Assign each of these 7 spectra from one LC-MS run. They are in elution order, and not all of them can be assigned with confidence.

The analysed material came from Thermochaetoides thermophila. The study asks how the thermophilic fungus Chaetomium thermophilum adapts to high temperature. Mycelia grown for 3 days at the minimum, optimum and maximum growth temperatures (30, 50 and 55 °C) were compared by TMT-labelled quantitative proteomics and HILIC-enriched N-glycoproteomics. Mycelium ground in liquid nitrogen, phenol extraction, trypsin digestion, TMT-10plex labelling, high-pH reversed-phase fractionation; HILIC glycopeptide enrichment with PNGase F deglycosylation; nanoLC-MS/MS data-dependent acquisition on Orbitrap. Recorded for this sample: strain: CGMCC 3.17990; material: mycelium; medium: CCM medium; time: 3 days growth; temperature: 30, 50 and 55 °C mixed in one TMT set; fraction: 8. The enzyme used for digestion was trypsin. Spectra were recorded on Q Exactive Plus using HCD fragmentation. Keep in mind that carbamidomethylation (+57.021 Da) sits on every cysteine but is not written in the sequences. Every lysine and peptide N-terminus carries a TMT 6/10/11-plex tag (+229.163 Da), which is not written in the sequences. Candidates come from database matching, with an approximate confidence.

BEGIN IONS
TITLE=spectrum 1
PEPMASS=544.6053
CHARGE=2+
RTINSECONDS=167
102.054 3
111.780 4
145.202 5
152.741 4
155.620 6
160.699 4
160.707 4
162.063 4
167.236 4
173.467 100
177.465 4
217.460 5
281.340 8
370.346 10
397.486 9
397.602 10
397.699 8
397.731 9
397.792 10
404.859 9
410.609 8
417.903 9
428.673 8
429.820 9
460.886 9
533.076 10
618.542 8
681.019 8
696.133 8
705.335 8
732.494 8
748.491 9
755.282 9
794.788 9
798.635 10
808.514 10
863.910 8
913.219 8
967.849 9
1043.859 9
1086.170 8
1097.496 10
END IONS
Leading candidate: no confident match

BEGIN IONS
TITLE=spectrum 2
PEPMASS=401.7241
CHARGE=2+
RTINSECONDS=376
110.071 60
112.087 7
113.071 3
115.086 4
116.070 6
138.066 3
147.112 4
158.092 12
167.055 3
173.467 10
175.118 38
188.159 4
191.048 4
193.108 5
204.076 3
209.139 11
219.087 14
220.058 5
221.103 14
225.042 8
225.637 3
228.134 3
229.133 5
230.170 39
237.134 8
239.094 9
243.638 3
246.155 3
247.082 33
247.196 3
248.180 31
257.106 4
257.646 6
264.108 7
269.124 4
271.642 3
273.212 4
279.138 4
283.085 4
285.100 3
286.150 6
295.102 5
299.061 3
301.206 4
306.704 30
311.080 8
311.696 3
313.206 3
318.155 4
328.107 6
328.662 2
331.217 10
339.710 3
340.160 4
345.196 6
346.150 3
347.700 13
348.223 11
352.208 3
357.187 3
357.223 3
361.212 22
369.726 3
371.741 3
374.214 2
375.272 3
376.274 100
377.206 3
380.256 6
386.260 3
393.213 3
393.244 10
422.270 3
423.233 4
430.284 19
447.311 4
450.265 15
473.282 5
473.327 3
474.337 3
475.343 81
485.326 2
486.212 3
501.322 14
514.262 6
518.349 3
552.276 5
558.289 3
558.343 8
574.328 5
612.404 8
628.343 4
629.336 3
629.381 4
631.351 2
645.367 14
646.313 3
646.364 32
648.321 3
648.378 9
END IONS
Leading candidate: unidentified

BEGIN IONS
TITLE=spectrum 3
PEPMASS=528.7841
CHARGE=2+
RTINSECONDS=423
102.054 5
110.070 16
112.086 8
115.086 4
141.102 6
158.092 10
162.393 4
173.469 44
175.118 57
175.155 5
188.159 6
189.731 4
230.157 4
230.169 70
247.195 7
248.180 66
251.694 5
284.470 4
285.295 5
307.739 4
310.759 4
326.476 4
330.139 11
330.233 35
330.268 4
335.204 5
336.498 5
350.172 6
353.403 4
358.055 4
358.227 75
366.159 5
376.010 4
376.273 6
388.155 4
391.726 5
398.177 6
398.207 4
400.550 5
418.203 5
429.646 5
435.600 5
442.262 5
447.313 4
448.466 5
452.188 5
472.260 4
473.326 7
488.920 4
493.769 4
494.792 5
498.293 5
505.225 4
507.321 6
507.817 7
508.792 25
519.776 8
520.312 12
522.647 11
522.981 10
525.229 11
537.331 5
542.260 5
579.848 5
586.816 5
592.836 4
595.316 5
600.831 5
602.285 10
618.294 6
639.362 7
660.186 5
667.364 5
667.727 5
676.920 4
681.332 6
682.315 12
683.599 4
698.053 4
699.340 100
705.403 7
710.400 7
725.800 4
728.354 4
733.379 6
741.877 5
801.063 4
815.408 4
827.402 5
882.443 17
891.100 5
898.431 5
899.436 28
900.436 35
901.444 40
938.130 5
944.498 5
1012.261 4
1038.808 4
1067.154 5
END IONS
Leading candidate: QPPSAGDR
P(correct): 0.55
Close rivals: n/a
Ions assigned: Imm-R-NH3 = 112.086; y1-NH3 = 158.092; y1 = 175.118; whole tag = 230.169; y3-NH3 = 330.139; a1 = 330.233; y7^2 = 350.172; b1 = 358.227; y4 = 418.203; prec-H2O^2 = 519.776; int. PPSAGD = 525.229; y6 = 602.285; b4 = 639.362; y7-H2O = 681.332; y7-NH3 = 682.315; y7 = 699.340; b5 = 710.400; b7 = 882.443

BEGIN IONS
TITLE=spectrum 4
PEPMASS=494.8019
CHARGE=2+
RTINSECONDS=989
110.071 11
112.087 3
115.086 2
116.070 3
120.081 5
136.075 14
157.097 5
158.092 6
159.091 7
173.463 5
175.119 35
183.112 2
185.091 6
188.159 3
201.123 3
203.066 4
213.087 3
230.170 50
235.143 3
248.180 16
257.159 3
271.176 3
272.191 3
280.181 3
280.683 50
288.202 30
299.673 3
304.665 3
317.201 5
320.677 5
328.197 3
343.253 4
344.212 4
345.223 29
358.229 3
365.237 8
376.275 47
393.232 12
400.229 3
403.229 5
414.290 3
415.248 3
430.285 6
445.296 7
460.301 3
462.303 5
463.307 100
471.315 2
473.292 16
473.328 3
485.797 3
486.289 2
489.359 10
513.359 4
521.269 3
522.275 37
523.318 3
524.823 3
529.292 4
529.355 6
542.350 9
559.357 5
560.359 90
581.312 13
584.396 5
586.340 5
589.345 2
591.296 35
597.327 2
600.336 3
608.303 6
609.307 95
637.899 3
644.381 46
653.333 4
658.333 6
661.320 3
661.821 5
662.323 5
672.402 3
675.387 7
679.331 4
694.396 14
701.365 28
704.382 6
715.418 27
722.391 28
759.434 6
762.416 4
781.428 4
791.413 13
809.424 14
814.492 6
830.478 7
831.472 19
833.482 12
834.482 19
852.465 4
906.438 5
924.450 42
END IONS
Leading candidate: SLVDAVR
P(correct): 0.50
Close rivals: n/a
Ions assigned: Imm-R-NH3 = 112.087; y1-NH3 = 158.092; y1 = 175.119; whole tag = 230.170; y2-NH3 = 257.159; b1 = 317.201; y3-NH3 = 328.197; y3 = 345.223; b2 = 430.285; prec-H2O^2 = 485.797; prec-NH3^2 = 486.289; b3 = 529.355; b4 = 644.381; y6 = 672.402; b5 = 715.418; b6 = 814.492

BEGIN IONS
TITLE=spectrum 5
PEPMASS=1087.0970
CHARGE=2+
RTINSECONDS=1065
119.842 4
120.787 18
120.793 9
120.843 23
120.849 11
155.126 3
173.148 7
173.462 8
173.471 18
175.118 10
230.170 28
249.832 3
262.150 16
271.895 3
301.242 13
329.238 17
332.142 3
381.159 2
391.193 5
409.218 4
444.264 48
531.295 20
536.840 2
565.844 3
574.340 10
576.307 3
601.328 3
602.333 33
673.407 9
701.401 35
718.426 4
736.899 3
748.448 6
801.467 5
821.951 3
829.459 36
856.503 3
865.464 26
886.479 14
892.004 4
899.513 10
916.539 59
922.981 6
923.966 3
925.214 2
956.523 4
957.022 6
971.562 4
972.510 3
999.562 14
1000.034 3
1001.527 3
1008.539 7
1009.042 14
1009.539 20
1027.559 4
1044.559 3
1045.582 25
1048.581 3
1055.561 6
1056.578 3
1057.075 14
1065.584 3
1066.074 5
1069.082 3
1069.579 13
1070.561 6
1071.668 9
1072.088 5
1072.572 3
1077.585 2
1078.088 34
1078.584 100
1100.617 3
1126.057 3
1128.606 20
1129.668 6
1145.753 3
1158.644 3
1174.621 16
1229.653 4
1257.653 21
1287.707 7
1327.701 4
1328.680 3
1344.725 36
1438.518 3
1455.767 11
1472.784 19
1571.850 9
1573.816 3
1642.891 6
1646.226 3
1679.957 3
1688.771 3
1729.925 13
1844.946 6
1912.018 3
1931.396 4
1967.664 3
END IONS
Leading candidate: VDEQKALEEAAERAR
P(correct): 0.40
Close rivals: n/a
Ions assigned: y1 = 175.118; whole tag = 230.170; a1 = 301.242; b1 = 329.238; b2 = 444.264; y4 = 531.295; y5 = 602.333; b11^2 = 821.951; y13^2 = 865.464; b12^2 = 886.479; y14^2 = 922.981; b14^2 = 1000.034; y9 = 1044.559; prec-H2O^2 = 1078.088; prec-NH3^2 = 1078.584; b6 = 1129.668; b10 = 1571.850; b11 = 1642.891; y13 = 1729.925; y14 = 1844.946

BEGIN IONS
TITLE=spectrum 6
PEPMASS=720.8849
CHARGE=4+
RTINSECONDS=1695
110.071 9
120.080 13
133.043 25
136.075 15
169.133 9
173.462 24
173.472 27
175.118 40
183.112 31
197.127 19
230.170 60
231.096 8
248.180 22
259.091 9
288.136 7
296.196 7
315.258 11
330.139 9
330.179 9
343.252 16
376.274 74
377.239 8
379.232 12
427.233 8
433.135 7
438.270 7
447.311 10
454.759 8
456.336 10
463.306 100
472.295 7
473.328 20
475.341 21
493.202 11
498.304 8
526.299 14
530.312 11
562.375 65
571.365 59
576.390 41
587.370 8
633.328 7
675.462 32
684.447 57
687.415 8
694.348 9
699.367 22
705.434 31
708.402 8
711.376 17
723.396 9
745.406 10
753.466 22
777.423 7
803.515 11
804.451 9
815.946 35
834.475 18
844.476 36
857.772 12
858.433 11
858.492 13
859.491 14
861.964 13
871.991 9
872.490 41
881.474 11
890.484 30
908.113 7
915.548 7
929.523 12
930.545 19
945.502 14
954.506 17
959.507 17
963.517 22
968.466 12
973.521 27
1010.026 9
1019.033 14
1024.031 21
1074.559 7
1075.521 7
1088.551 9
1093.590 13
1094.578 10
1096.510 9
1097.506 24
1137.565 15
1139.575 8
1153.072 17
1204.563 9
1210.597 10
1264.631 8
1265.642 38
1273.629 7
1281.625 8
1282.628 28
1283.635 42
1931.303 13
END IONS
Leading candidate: no reliable match

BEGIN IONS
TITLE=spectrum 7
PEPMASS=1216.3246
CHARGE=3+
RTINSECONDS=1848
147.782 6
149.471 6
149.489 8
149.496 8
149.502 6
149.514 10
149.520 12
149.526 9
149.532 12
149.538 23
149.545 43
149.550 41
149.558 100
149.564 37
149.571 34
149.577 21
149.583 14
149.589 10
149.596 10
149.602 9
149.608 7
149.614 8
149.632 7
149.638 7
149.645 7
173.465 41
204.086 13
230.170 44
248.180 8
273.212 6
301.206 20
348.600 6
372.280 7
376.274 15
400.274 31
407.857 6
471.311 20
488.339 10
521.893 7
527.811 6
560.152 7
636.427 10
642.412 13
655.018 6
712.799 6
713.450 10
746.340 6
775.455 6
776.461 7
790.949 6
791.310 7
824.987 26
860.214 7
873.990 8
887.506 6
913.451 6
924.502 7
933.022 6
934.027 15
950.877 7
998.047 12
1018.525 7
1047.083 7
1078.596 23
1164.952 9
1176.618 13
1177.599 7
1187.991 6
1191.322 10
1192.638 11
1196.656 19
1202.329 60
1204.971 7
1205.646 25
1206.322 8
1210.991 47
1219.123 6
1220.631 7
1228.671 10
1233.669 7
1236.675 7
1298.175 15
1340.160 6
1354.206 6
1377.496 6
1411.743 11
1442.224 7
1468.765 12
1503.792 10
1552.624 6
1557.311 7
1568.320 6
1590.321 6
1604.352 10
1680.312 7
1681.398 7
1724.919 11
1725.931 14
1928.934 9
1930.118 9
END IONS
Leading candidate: no peptide assigned